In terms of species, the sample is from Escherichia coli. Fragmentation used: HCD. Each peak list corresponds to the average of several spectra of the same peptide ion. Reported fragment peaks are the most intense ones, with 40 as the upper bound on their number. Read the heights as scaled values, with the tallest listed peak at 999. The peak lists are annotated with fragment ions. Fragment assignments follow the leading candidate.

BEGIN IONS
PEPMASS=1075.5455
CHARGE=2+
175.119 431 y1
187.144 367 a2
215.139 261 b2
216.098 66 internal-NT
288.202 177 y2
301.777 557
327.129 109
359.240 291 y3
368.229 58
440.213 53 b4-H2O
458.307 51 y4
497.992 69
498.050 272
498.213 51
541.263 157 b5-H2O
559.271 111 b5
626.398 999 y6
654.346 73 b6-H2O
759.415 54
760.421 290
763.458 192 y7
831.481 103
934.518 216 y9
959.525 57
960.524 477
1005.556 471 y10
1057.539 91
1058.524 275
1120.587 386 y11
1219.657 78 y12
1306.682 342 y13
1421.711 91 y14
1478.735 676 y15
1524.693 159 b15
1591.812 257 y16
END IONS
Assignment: TIENTLGDSVDAGNHPAVALR
Chance of being right: 99%
Modified residues: none | Elemental formula: C90H148N28O33 | Share of listed intensity explained: 71% | Bonds covered: 15 of 20 | Protein match: Putative acyl-CoA thioester hydrolase YbhC (ybhC, P46130) | Location: 214-234 | Taxon: Escherichia coli | Residues whose order the peaks leave open: T1-I2, E3-T5, G13-N14, P16-A17